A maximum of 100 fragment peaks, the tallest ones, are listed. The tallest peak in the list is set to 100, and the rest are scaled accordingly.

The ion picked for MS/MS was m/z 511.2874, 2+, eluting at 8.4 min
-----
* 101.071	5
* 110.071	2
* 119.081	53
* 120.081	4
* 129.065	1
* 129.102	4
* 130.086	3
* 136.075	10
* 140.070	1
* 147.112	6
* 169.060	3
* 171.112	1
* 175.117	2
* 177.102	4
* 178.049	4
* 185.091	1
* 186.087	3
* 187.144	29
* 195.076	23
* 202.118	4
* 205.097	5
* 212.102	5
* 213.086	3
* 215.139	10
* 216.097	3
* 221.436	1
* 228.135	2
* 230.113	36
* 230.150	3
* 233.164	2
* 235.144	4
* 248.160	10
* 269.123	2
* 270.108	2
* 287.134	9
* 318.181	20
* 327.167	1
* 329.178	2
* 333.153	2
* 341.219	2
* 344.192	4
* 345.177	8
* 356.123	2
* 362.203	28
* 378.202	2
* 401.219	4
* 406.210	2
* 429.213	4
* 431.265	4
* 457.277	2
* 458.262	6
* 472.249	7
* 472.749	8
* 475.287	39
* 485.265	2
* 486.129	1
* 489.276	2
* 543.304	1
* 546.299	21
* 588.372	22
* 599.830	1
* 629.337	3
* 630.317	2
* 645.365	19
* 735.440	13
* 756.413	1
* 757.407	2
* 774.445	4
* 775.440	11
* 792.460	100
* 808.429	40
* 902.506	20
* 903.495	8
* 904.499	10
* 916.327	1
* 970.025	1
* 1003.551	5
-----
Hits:
1. TQGFILNTK - 99%
PTMs: none
Molecular formula: C46H76N12O14
Theoretical neutral mass: 1020.5604 Da
Intensity explained: 58%
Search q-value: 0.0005
Explained peaks: imm(Q) at 101.071 | imm(F) at 120.081 | y1-H2O at 129.102 | y1-NH3 at 130.086 | y1 at 147.112 | int. GF-CO at 177.102 | int. QG at 186.087 | a2 at 202.118 | int. GF at 205.097 | b2-H2O at 212.102 | b2-NH3 at 213.086 | int. NT at 216.097 | int. LN at 228.135 | b2 at 230.113 | y2-H2O at 230.150 | y2 at 248.160 | b3-H2O at 269.123 | b3-NH3 at 270.108 | b3 at 287.134 | int. GFI at 318.181 | int. QGF at 333.153 | int. ILN at 341.219 | y3-H2O at 344.192 | y3-NH3 at 345.177 | y3 at 362.203 | int. GFIL at 431.265 | y4-H2O at 457.277 | y4-NH3 at 458.262 | y4 at 475.287 | y5 at 588.372 | y6 at 735.440 | y7-H2O at 774.445 | y7-NH3 at 775.440 | y7 at 792.460 | y8-H2O at 902.506 | y8-NH3 at 903.495

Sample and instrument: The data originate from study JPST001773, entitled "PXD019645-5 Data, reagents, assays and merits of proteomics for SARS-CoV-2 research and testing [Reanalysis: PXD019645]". Enzyme used for proteolysis: trypsin. Acquisition instrument: Orbitrap Fusion Lumos.